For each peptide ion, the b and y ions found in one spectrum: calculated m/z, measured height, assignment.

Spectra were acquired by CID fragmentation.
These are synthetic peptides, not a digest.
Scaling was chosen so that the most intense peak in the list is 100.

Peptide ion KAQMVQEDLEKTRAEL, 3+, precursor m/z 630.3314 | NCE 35
(200.139 3) b2
(230.123 1) b4 2+
(261.145 1) y2
(295.169 1) y5 2+
(328.198 1) b3
(332.182 1) y3
(359.216 8) y6 2+
(408.208 1) b7 2+
(423.738 5) y7 2+
(459.238 3) b4
(465.721 2) b8 2+
(480.280 27) y8 2+
(488.283 6) y4
(522.263 1) b9 2+
(537.793 19) y9 2+
(558.307 14) b5
(586.784 30) b10 2+
(589.330 24) y5
(602.314 7) y10 2+
(650.832 1) b11 2+
(666.344 6) y11 2+
(686.365 4) b6
(701.356 2) b12 2+
(715.878 22) y12 2+
(717.425 24) y6
(779.406 4) b13 2+
(781.398 29) y13 2+
(815.408 17) b7
(845.427 36) y14 2+
(846.468 23) y7
(879.446 6) b15 2+
(880.946 100) y15 2+
(930.435 20) b8
(959.552 4) y8
(1043.519 5) b9
(1074.579 3) y9
(1172.562 6) b10
(1203.622 2) y10
(1300.657 1) b11
(1331.680 1) y11
(1430.749 1) y12
(1561.789 1) y13

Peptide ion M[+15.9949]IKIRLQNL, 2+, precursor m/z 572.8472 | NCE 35
(246.145 9) y2
(261.127 13) b2
(322.198 1) y5 2+
(329.707 1) b5 2+
(374.203 4) y3
(378.740 1) y6 2+
(386.249 5) b6 2+
(389.222 7) b3
(442.787 62) y7 2+
(450.278 31) b7 2+
(487.287 5) y4
(499.329 20) y8 2+
(502.306 15) b4
(507.300 38) b8 2+
(643.389 58) y5
(658.407 10) b5
(756.473 100) y6
(771.491 13) b6
(884.568 72) y7
(899.549 16) b7
(997.652 4) y8
(1013.592 1) b8

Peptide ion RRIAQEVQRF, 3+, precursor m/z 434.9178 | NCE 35
(157.108 6) b2 2+
(166.086 7) y1
(213.650 3) b3 2+
(225.627 1) y3 2+
(249.169 6) b4 2+
(275.161 5) y4 2+
(313.198 14) b5 2+
(313.210 14) b2
(322.187 13) y2
(339.682 6) y5 2+
(377.720 52) b6 2+
(403.711 7) y6 2+
(426.294 2) b3
(427.254 30) b7 2+
(439.230 1) y7 2+
(450.246 38) y3
(491.283 47) b8 2+
(497.331 9) b4
(549.314 100) y4
(573.823 4) y9 2+
(625.389 1) b5
(678.357 23) y5
(754.432 1) b6
(806.416 3) y6
(853.500 1) b7
(877.453 4) y7
(981.559 1) b8
(990.537 3) y8

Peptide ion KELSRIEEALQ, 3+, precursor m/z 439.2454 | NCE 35
(147.076 10) y1
(186.118 1) b3 2+
(258.145 1) b2
(260.160 2) y2
(307.685 1) b5 2+
(331.198 1) y3
(364.227 1) b6 2+
(371.229 1) b3
(428.748 1) b7 2+
(429.738 1) y7 2+
(458.261 1) b4
(460.240 1) y4
(473.254 1) y8 2+
(493.269 2) b8 2+
(528.788 25) b9 2+
(585.330 100) b10 2+
(589.283 1) y5
(594.317 5) y10 2+
(614.362 1) b5
(727.446 1) b6
(856.489 1) b7
(858.468 1) y7
(985.531 1) b8
(1056.568 1) b9
(1058.584 1) y9
(1169.652 1) b10

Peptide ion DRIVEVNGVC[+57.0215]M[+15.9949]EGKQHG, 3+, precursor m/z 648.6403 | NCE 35
(193.113 1) b3 2+
(213.098 15) y2
(235.130 2) y4 2+
(263.640 6) y5 2+
(272.135 11) b2
(307.169 2) b5 2+
(328.162 5) y6 2+
(341.157 13) y3
(385.219 8) b3
(401.679 7) y7 2+
(442.235 24) b8 2+
(469.252 25) y4
(481.695 55) y8 2+
(484.288 32) b4
(526.273 57) y5
(531.229 19) y9 2+
(613.330 100) b5
(655.316 11) y6
(666.295 21) y12 2+
(712.399 76) b6
(730.816 22) y13 2+
(738.334 26) b13 2+
(780.351 19) y14 2+
(802.351 58) y7
(802.382 58) b14 2+
(826.442 34) b7
(836.893 30) y15 2+
(866.411 89) b15 2+
(883.463 58) b8
(962.382 57) y8
(982.532 40) b9
(1061.450 6) y9
(1118.472 2) y10
(1142.562 5) b10
(1232.515 2) y11
(1289.598 1) b11
(1418.640 1) b12
(1460.626 1) y13
(1475.662 1) b13
(1603.757 1) b14

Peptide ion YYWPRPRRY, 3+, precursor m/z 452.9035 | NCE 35
(182.081 11) y1
(296.172 4) y4 2+
(327.134 11) b2
(338.182 5) y2
(374.222 2) y5 2+
(383.687 3) b5 2+
(422.749 38) y6 2+
(432.214 3) b6 2+
(494.283 1) y3
(510.264 2) b7 2+
(513.213 2) b3
(515.788 100) y7 2+
(591.336 1) y4
(597.320 34) y8 2+
(610.266 1) b4
(747.437 1) y5
(766.367 1) b5
(1019.521 1) b7